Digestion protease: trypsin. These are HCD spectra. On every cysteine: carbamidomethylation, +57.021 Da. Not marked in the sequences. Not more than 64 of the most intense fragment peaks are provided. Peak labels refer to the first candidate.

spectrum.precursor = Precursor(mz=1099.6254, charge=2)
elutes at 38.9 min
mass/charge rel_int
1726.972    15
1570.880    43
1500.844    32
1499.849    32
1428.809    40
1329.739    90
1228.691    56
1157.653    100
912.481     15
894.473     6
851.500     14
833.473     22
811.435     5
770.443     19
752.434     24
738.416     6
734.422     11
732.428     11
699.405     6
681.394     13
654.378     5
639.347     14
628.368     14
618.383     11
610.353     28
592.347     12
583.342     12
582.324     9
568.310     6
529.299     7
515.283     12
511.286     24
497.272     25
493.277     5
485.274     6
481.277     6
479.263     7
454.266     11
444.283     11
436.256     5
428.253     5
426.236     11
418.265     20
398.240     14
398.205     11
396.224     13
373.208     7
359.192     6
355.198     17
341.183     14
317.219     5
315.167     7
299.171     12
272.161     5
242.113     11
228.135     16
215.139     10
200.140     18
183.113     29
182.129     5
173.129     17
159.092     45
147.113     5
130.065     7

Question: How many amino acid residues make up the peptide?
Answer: Its length is 24 residues.

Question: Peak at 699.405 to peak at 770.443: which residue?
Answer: Here the gap is 71.038, a match for alanine (A) with its residue mass of 71.037.

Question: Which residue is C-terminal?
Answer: The residue is lysine (K).

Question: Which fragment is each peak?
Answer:
y1 +K 147.113
y3 +AV 317.219
y4 +T 418.265
y6 +TV 618.383
y7 +N 732.428
y8 +T 833.473
y12 1157.653
y13 +A 1228.691
y14 +T 1329.739
y15 +V 1428.809
y16 +A 1499.849
y17 +A 1570.880
y19 +GV 1726.972
b2 +LT 215.139
b3 +G 272.161
b4 +T 373.208
b6 +VG 529.299
b7 +V 628.368
b8 +A 699.405
b9 +A 770.443
b4-H2O 355.198
b5-H2O 454.266
b6-H2O 511.286
b7-H2O 610.353
b8-H2O 681.394
b9-H2O 752.434
b10-H2O 851.500
GVA internal 228.135
GVAA internal 299.171
NTV internal 315.167
TGTV internal 359.192
y16 iso1 1500.844

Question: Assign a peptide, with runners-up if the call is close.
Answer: {"LTGTVGVAAVTAGPGLTNTVTAVK": 0.99}

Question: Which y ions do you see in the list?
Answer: y1, y3, y4, y6, y7, y8, y12, y13, y14, y15, y16, y17 and y19.

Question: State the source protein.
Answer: 2-hydroxyacyl-CoA lyase 2 (Ilvbl, Q8BU33), residues 111 to 134.

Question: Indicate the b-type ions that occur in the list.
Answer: b2, b3, b4, b6, b7, b8 and b9.

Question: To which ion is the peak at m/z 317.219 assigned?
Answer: m/z: 317.219 | Ion: y3 | Description: the last 3 residues (AVK), charge 1+